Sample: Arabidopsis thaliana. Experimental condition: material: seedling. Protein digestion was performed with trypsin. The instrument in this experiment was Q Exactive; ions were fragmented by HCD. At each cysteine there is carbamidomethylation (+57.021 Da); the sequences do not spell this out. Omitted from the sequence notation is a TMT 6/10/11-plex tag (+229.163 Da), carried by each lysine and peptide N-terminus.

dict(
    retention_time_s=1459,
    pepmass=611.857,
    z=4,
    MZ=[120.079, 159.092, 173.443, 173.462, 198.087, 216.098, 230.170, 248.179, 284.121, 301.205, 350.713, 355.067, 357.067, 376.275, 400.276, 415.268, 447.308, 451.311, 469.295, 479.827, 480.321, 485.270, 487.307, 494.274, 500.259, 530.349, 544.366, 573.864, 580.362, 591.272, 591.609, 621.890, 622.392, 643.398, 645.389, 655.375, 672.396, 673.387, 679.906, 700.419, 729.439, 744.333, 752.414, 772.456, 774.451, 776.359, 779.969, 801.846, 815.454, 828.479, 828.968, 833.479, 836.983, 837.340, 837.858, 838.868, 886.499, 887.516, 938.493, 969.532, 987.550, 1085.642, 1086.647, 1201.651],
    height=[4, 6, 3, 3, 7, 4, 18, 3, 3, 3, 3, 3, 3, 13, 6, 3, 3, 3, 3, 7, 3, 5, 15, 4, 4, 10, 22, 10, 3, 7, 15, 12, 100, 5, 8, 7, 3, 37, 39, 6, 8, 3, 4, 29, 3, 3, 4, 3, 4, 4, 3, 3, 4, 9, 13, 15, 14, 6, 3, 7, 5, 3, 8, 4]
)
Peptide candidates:
  AVSWVNTVDPSTGKPAK [0.99]
Formula: C102[13C]12H185N24[15N]3O31; Calculated monoisotopic mass: 2443.4043 Da; Backbone bonds with an ion: 16 of 16; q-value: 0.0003; Measured neutral mass: 2443.399 Da; Order not fixed by the main ion series: none
Peak labels: y8(2+) = 622.392 | y9(2+) = 679.906 | b4 = 673.387 | b5 = 772.456 | y3 = 544.366 | cleaved tag = 230.170 | b3 = 487.307 | b6 = 886.499 | y1 = 376.275 | y7(2+) = 573.864 | y6(2+) = 530.349 | a4 = 645.389 | y10(2+) = 729.439 | y5(2+) = 479.827 | b7-H2O = 969.532 | internal NT-H2O = 198.087 | b4-H2O = 655.375 | b2 = 400.276 | internal PSTGK = 700.419 | imm. W = 159.092 | b7 = 987.550 | internal NT = 216.098 | y11(2+) = 779.969 | b9 = 1201.651 | y12-NH3(2+) = 828.479 | y12(2+) = 836.983 | y2 = 447.308 | y4(2+) = 451.311 | b1 = 301.205 | b3-H2O = 469.295 | y8(3+) = 415.268